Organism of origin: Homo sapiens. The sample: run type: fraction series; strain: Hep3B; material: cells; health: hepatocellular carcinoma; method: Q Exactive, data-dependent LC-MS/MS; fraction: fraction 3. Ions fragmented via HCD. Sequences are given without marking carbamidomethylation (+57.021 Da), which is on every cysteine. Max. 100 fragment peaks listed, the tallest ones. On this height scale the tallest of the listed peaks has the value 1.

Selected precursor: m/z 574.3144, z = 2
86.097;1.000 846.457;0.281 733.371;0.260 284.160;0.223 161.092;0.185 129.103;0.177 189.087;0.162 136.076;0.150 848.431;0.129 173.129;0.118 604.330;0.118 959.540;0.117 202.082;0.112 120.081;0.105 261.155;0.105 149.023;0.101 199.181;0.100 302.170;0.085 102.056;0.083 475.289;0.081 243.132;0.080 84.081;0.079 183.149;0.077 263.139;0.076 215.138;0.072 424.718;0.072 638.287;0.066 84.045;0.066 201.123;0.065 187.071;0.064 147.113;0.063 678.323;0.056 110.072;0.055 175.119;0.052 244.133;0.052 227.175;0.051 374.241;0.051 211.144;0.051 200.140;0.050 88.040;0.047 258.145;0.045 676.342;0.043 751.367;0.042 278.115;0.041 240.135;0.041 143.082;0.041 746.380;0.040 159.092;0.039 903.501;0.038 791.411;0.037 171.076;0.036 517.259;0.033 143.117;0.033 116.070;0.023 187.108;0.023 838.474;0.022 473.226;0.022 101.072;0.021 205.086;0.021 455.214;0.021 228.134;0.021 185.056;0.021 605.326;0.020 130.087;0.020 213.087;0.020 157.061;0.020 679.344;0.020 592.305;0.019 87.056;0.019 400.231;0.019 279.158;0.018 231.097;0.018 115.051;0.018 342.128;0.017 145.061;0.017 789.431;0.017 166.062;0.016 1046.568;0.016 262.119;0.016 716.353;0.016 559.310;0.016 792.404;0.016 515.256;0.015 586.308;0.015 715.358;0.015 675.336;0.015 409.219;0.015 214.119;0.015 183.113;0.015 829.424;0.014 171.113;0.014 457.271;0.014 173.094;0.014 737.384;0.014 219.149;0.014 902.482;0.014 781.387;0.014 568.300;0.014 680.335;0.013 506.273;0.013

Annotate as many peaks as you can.
- y1 +K, 147.113
- y2 +N, 261.155
- y3 +L, 374.241
- y4 +T, 475.289
- y5 +E, 604.330
- y6 +E, 733.371
- y7 +L, 846.457
- y8 +L, 959.540
- y9 +S, 1046.568
- b2 +TS, 189.087
- b3 +L, 302.170
- y1-H2O, 129.103
- y1-NH3, 130.087
- y2-NH3, 244.133
- y4-H2O, 457.271
- y6-H2O, 715.358
- y6-NH3, 716.353
- y7-NH3, 829.424
- b2-H2O, 171.076
- b3-H2O, 284.160
- a2, 161.092
- int(SL-CO), 173.129
- int(SL-H2O), 183.113
- int(LL-CO), 199.181
- int(LN-CO), 200.140
- int(SL), 201.123
- int(ET-H2O), 213.087
- int(TL), 215.138
- int(LL), 227.175
- int(LN), 228.134
- int(ET), 231.097
- int(LE), 243.132
- int(LEET), 473.226
- imm E-H2O, 84.045
- imm K-NH3, 84.081
- imm L/I, 86.097
- imm N, 87.056
- imm E, 102.056

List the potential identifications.
TSLLEETLNK [firm]